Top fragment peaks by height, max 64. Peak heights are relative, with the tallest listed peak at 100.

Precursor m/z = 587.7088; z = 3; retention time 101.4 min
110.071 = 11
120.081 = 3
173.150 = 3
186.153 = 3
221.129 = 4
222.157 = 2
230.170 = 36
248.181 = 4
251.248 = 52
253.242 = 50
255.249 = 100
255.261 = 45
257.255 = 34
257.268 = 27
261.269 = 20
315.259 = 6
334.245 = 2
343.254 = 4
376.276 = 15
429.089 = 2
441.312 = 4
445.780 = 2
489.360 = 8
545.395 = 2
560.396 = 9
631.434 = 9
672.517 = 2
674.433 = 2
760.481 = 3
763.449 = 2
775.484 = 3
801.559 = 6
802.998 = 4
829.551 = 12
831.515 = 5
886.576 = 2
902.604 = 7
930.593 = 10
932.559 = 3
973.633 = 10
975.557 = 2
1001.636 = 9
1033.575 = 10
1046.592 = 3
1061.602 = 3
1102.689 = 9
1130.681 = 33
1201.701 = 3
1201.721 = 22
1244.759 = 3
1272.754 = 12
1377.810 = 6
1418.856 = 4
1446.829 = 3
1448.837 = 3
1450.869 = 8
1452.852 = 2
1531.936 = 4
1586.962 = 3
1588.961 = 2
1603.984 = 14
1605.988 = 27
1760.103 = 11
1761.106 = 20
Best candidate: (tmt)-LK(tmt)ETAEAALK(tmt) [99%]
Modified residues: a TMT 6/10/11-plex tag on the N-terminus, a TMT 6/10/11-plex tag on K2 and a TMT 6/10/11-plex tag on K10
Theoretical neutral mass: 1760.1016 Da
Error: +1.7 ppm
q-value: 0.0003
Neutral mass: 1760.105 Da
Identified fragments: {"230.17": "intact tag", "315.26": "a(1)", "343.25": "b(1)", "376.28": "y(1)", "489.36": "y(2)", "560.40": "y(3)", "631.43": "y(4)", "672.52": "a(2)", "760.48": "y(5)", "801.56": "a(3)", "829.55": "b(3)", "831.52": "y(6)", "902.60": "a(4)", "930.59": "b(4)", "932.56": "y(7)", "1001.64": "b(5)", "1061.60": "y(8)", "1102.69": "a(6)", "1130.68": "b(6)", "1201.72": "b(7)", "1244.76": "a(8)", "1272.75": "b(8)", "1418.86": "y(9)", "1761.11": "precursor"}

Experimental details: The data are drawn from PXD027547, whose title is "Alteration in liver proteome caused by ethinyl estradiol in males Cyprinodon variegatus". Sample origin: Cyprinodon variegatus. Experimental condition: run type: fraction series; material: liver; sex: male; TMT mix: 5 ethinyl estradiol 100 ng/L pools and 5 solvent control (DMSO) pools; time: 7 days exposure. Cleaved with trypsin. Data acquired on LTQ Orbitrap Elite.